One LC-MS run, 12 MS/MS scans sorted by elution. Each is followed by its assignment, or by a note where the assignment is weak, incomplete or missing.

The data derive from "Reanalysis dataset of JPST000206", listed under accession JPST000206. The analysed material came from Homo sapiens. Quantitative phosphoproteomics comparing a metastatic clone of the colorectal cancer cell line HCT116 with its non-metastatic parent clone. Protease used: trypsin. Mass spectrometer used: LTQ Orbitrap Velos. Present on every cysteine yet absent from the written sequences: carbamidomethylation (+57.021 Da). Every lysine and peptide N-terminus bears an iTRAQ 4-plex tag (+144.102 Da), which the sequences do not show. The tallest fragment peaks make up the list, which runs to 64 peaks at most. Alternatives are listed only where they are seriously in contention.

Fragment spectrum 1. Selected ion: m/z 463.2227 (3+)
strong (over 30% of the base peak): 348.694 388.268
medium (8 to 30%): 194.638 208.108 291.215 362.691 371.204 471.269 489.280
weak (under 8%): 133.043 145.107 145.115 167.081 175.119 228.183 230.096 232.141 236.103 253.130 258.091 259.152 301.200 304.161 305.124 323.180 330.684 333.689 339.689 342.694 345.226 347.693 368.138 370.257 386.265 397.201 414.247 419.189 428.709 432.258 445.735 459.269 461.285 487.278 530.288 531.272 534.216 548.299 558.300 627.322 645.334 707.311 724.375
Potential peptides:
1. SLSGSS(+79.97)PCPK (confidence 0.85)
2. SLSGS(+79.97)SPCPK (confidence 0.10)
Too few site-determining ions to place the modification firmly.
Matched peaks for the leading candidate: 291.215 = y1, 388.268 = y2, 194.638 = y2²⁺, 548.299 = y3, 323.180 = y4²⁺, 232.141 = b1, 345.226 = b2, 432.258 = b3, 489.280 = b4, 370.257 = y2-H2O, 530.288 = y3-H2O, 531.272 = y3-NH3, 414.247 = b3-H2O, 471.269 = b4-H2O, 558.300 = b5-H2O, 645.334 = b6-H3PO4, 461.285 = a4, 230.096 = int PC-CO, 258.091 = int PC, 133.043 = immonium C(cam)

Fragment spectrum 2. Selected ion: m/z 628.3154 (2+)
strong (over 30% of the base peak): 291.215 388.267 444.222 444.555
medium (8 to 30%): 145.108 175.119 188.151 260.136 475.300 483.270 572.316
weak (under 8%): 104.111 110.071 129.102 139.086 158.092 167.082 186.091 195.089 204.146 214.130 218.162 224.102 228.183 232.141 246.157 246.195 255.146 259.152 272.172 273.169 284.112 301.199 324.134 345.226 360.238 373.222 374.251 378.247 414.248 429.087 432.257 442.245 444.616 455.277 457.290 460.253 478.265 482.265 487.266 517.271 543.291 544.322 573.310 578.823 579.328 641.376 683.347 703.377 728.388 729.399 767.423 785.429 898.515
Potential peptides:
1. DISGPS(+79.97)PSK (confidence 0.99)
Matched peaks: 291.215 = y1, 378.247 = y2, 475.300 = y3, 260.136 = b1, 373.222 = b2, 460.253 = b3, 517.271 = b4, 360.238 = y2-H2O, 457.290 = y3-H2O, 544.322 = y4-H3PO4, 641.376 = y5-H3PO4, 785.429 = y7-H3PO4, 898.515 = y8-H3PO4, 442.245 = b3-H2O, 683.347 = b6-H3PO4, 232.141 = a1, 345.226 = a2, 432.257 = a3, 579.328 = precursor-H3PO4²⁺, 145.108 = whole tag

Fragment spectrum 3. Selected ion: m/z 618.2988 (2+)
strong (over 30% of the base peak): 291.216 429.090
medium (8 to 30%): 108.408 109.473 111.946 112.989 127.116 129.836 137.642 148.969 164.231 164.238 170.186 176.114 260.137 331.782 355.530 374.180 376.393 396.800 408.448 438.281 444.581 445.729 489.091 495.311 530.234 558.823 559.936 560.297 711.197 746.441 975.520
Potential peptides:
1. DGGSS(+79.97)LGFK (confidence 0.50)
2. DGGS(+79.97)SLGFK (confidence 0.50)
Too few site-determining ions to place the modification firmly.
Matched peaks for the leading candidate: 291.216 = y1, 438.281 = y2, 495.311 = y3, 260.137 = b1, 374.180 = b3, 530.234 = b5-H3PO4

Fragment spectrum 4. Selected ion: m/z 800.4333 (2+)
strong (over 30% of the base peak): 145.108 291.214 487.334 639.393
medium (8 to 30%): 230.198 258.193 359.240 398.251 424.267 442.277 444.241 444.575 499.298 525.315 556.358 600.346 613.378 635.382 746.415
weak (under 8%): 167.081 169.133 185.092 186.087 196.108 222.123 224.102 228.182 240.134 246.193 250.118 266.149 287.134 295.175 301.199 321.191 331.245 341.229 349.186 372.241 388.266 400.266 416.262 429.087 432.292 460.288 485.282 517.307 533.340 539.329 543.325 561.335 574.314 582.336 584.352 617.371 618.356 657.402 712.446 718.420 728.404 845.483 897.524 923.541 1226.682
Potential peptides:
1. LTTTGQVTS(+79.97)PVK (confidence 0.95)
Matched peaks: 291.214 = y1, 487.334 = y3, 258.193 = b1, 359.240 = b2, 460.288 = b3, 561.335 = b4, 618.356 = b5, 746.415 = b6, 845.483 = b7, 556.358 = y4-H3PO4, 657.402 = y5-H3PO4, 341.229 = b2-H2O, 442.277 = b3-H2O, 543.325 = b4-H2O, 600.346 = b5-H2O, 728.404 = b6-H2O, 230.198 = a1, 331.245 = a2, 432.292 = a3, 533.340 = a4, 718.420 = a6, 186.087 = int GQ, 287.134 = int TGQ, 145.108 = whole tag

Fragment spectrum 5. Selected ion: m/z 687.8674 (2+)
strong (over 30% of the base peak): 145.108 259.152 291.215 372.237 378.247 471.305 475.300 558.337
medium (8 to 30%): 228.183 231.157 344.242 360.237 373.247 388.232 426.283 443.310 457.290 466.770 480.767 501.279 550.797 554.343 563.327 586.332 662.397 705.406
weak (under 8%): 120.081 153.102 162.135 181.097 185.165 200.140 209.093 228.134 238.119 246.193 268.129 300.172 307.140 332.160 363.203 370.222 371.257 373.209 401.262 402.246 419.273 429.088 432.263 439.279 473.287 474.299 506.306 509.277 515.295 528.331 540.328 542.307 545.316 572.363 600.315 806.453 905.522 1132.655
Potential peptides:
1. NLVTFT(+79.97)PSK (confidence 0.99)
Matched peaks: 291.215 = y1, 378.247 = y2, 475.300 = y3, 259.152 = b1, 372.237 = b2, 471.305 = b3, 360.237 = y2-H2O, 457.290 = y3-H2O, 558.337 = y4-H3PO4, 705.406 = y5-H3PO4, 806.453 = y6-H3PO4, 905.522 = y7-H3PO4, 554.343 = b4-H2O, 231.157 = a1, 344.242 = a2, 443.310 = a3, 120.081 = immonium F, 145.108 = whole tag

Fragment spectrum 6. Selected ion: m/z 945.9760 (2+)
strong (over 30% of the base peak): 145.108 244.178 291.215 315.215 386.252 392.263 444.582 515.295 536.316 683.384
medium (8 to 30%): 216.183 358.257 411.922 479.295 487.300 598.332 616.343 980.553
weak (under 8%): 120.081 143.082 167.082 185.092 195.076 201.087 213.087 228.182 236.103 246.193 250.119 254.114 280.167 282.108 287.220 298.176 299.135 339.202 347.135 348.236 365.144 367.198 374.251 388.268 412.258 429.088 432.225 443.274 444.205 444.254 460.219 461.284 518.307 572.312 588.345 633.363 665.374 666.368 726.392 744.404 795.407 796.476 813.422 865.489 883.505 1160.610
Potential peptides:
1. VAAETQS(+79.97)PSLFGSTK (confidence 0.99)
Matched peaks: 291.215 = y1, 392.263 = y2, 479.295 = y3, 536.316 = y4, 683.384 = y5, 796.476 = y6, 883.505 = y7, 980.553 = y8, 244.178 = b1, 315.215 = b2, 386.252 = b3, 515.295 = b4, 616.343 = b5, 744.404 = b6, 374.251 = y2-H2O, 461.284 = y3-H2O, 518.307 = y4-H2O, 665.374 = y5-H2O, 865.489 = y7-H2O, 598.332 = b5-H2O, 726.392 = b6-H2O, 813.422 = b7-H3PO4, 216.183 = a1, 287.220 = a2, 358.257 = a3, 487.300 = a4, 588.345 = a5, 143.082 = int AA, 167.082 = int PS-H2O, 185.092 = int PS, 201.087 = int AE, 280.167 = int PSL-H2O, 298.176 = int PSL, 120.081 = immonium F, 145.108 = whole tag

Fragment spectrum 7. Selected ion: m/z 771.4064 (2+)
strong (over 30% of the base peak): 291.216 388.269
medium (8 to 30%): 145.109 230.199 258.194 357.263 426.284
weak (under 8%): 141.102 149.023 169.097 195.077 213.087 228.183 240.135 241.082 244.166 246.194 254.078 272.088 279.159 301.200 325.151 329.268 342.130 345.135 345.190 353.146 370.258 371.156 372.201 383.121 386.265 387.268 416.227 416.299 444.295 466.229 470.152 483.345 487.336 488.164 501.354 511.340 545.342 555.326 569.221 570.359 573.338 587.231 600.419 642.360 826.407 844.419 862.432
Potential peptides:
1. LVSES(+79.97)SDVLPK (confidence 0.55)
2. LVSESS(+79.97)DVLPK (confidence 0.40)
Too few site-determining ions to place the modification firmly.
Matched peaks for the leading candidate: 291.216 = y1, 388.269 = y2, 501.354 = y3, 600.419 = y4, 258.194 = b1, 357.263 = b2, 444.295 = b3, 573.338 = b4, 370.258 = y2-H2O, 483.345 = y3-H2O, 426.284 = b3-H2O, 555.326 = b4-H2O, 642.360 = b5-H3PO4, 844.419 = b7-H3PO4, 230.199 = a1, 329.268 = a2, 416.299 = a3, 545.342 = a4, 145.109 = whole tag

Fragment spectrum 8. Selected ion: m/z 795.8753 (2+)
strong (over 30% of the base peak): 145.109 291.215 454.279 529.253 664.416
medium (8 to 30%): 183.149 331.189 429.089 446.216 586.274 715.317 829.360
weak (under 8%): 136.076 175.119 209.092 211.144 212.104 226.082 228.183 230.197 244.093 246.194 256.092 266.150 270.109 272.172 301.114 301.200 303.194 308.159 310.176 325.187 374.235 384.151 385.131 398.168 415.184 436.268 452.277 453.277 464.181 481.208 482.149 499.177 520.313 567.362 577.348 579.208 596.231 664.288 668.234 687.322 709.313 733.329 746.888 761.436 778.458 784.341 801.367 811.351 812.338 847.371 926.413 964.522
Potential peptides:
1. WDT(+79.97)GENPIYK (confidence 0.99)
Matched peaks: 291.215 = y1, 454.279 = y2, 567.362 = y3, 664.416 = y4, 778.458 = y5, 964.522 = y7, 331.189 = b1, 446.216 = b2, 436.268 = y2-H2O, 761.436 = y5-NH3, 529.253 = b3-H3PO4, 586.274 = b4-H3PO4, 715.317 = b5-H3PO4, 829.360 = b6-H3PO4, 926.413 = b7-H3PO4, 303.194 = a1, 746.888 = precursor-H3PO4²⁺, 183.149 = int PI-CO, 211.144 = int PI, 212.104 = int NP, 226.082 = int EN-H2O, 244.093 = int EN, 301.114 = int GEN, 325.187 = int NPI, 398.168 = int GENP, 136.076 = immonium Y, 145.109 = whole tag

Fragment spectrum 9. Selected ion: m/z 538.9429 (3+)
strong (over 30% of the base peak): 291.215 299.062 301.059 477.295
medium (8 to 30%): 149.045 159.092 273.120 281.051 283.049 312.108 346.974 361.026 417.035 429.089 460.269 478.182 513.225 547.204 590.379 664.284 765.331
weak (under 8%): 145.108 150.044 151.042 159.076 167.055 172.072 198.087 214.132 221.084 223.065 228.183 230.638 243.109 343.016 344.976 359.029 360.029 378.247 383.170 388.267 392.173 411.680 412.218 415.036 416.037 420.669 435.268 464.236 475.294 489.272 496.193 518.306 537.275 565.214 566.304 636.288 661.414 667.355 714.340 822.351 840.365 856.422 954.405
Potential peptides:
1. S(+79.97)PSSVTGNALWK (confidence 0.99)
Matched peaks: 291.215 = y1, 477.295 = y2, 590.379 = y3, 661.414 = y4, 312.108 = b1, 496.193 = b3, 840.365 = b7, 954.405 = b8, 460.269 = y2-NH3, 230.638 = y2-NH3²⁺, 478.182 = b3-H2O, 565.214 = b4-H2O, 664.284 = b5-H2O, 765.331 = b6-H2O, 822.351 = b7-H2O, 856.422 = b8-H3PO4, 159.076 = int TG, 172.072 = int GN, 243.109 = int GNA, 273.120 = int TGN, 159.092 = immonium W

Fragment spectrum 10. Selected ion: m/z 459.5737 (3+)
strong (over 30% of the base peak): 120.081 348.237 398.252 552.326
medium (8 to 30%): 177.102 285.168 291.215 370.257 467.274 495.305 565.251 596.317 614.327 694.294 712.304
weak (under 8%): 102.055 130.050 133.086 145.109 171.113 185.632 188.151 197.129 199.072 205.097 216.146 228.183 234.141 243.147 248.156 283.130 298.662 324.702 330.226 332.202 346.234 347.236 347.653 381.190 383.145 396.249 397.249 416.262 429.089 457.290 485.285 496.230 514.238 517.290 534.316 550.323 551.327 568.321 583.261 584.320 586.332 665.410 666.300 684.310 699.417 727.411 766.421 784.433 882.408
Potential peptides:
1. AS(+79.97)LSEIGFGK (confidence 0.99)
Matched peaks: 291.215 = y1, 348.237 = y2, 495.305 = y3, 248.156 = y3²⁺, 552.326 = y4, 665.410 = y5, 216.146 = b1, 383.145 = b2, 496.230 = b3, 583.261 = b4, 712.304 = b5, 882.408 = b7, 330.226 = y2-H2O, 534.316 = y4-H2O, 285.168 = b2-H3PO4, 398.252 = b3-H3PO4, 485.285 = b4-H3PO4, 565.251 = b4-H2O, 614.327 = b5-H3PO4, 694.294 = b5-H2O, 727.411 = b6-H3PO4, 784.433 = b7-H3PO4, 188.151 = a1, 684.310 = a5, 171.113 = int IG, 177.102 = int GF-CO, 205.097 = int GF, 102.055 = immonium E, 120.081 = immonium F, 145.109 = whole tag

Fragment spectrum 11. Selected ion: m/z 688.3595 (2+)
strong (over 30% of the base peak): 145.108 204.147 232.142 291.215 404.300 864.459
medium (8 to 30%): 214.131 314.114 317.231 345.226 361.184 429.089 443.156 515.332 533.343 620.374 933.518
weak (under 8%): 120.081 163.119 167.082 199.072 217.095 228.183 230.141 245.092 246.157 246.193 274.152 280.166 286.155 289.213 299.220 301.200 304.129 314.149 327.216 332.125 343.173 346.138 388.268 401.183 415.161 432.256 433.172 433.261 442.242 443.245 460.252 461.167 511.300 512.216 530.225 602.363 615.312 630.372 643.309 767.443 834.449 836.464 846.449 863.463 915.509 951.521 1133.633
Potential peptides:
1. SLPS(+79.97)FSEIK (confidence 0.99)
Matched peaks: 291.215 = y1, 404.300 = y2, 533.343 = y3, 620.374 = y4, 767.443 = y5, 232.142 = b1, 345.226 = b2, 515.332 = y3-H2O, 602.363 = y4-H2O, 836.464 = y6-H3PO4, 933.518 = y7-H3PO4, 327.216 = b2-H2O, 511.300 = b4-H3PO4, 204.147 = a1, 317.231 = a2, 120.081 = immonium F, 145.108 = whole tag

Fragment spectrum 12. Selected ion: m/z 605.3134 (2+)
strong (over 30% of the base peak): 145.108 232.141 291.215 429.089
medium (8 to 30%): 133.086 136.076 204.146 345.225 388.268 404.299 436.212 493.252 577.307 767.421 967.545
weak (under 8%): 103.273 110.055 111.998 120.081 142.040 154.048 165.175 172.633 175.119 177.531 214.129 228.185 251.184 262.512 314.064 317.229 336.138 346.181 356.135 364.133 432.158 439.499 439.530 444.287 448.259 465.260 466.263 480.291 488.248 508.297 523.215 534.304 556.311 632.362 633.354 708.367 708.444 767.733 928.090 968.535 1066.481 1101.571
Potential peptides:
1. SLYS(+79.97)MIK (confidence 0.99)
Matched peaks: 291.215 = y1, 404.299 = y2, 232.141 = b1, 345.225 = b2, 767.421 = y5-H3PO4, 577.307 = b4-H3PO4, 204.146 = a1, 317.229 = a2, 480.291 = a3, 136.076 = immonium Y, 145.108 = whole tag